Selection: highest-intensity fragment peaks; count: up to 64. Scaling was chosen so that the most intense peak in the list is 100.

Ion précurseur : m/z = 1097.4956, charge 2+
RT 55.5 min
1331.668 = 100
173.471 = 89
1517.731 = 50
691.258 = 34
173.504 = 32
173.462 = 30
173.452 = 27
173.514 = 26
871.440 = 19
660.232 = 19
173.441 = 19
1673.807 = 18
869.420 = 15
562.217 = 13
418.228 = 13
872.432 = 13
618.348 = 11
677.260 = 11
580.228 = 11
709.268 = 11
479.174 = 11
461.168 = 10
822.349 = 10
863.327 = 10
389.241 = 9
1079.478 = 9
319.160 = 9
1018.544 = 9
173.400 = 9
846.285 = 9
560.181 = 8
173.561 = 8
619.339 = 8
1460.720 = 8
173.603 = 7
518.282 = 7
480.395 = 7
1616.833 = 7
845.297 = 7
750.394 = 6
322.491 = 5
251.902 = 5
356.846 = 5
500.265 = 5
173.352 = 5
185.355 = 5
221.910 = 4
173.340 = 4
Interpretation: C[Carboxymethyl]SNSAGVGEPSEATEVTVVGDK (confidence 0.90)
Modified residues: carboxymethylation on C1; Elemental formula: C88H144N24O39S; Calculated monoisotopic mass: 2192.9743 Da; Precursor mass error: +1.1 ppm; Matched intensity: 38%; Cleavages seen: 9 of 21; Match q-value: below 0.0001; Measured neutral mass: 2192.977 Da; Stretches of unproven order: C1-A5, P10-E12, A13-V16, T17-V18, G20-K22
Marked peaks:
1331.668 = 100 y13
173.471 = 89 ?
1517.731 = 50 y15
691.258 = 34 ?
173.504 = 32 ?
173.462 = 30 ?
173.452 = 27 ?
173.514 = 26 ?
871.440 = 19 ?
660.232 = 19 b7-NH3
173.441 = 19 ?
1673.807 = 18 y17
869.420 = 15 ?
562.217 = 13 ?
418.228 = 13 y4
872.432 = 13 ?
618.348 = 11 y6
677.260 = 11 b7
580.228 = 11 ?
709.268 = 11 ?
479.174 = 11 ?
461.168 = 10 ?
822.349 = 10 ?
863.327 = 10 b9
389.241 = 9 ?
1079.478 = 9 ?
319.160 = 9 y3
1018.544 = 9 y10
173.400 = 9 ?
846.285 = 9 b9-NH3
560.181 = 8 b6-H2O
173.561 = 8 ?
619.339 = 8 ?
1460.720 = 8 y14
173.603 = 7 ?
518.282 = 7 ?
480.395 = 7 ?
1616.833 = 7 y16
845.297 = 7 b9-H2O
750.394 = 6 ?
322.491 = 5 ?
251.902 = 5 ?
356.846 = 5 ?
500.265 = 5 y5-NH3
173.352 = 5 ?
185.355 = 5 ?
221.910 = 4 ?
173.340 = 4 ?

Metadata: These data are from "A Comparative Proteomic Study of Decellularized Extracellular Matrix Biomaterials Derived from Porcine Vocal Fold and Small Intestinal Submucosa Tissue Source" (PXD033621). The sample analysed here came from Sus scrofa. The sample: material: vocal fold; treatment: decellularized. The protein sample was treated with trypsin for digestion. MS/MS acquired on Orbitrap Fusion.